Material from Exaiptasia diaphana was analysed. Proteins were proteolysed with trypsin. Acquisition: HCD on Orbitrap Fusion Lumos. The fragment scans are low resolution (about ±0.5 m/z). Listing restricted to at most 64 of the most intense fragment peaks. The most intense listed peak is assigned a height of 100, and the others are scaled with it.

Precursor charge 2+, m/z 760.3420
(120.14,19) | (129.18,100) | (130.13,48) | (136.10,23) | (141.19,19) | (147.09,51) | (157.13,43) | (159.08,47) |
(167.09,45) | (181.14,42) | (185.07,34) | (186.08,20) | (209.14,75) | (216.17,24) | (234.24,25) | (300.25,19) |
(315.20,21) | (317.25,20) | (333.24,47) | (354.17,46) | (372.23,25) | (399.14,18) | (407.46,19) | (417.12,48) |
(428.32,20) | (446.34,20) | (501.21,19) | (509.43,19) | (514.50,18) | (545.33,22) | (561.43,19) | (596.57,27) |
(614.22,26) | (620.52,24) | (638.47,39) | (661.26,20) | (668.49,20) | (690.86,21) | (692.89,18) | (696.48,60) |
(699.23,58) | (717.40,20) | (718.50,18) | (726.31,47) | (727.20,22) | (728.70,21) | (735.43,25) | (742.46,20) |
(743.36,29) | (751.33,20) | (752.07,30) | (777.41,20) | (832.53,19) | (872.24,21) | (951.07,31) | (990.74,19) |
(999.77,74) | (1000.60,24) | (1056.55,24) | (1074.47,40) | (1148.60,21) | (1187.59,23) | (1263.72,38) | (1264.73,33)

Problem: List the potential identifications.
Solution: HAYGNAETDDLWK
Probability correct: 99%

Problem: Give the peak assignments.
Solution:
ion	m/z
y1	147.09
y2	333.24
y3	446.34
y4	561.43
y6	777.41
y10	1148.60
b2	209.14
b3	372.23
b6	614.22
b7	743.36
b10	1074.47
b11	1187.59
y1-18	129.18
y2-18	315.20
y3-18	428.32
b3-18	354.17
b7-17	726.31
a2	181.14
precursor-18^2	751.33
imm Y	136.10
imm W	159.08
b7-17 13C	727.20

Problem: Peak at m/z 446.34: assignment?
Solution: Ion: y3. m/z: 446.34. Corresponds to the last 3 residues (LWK), charge 1+.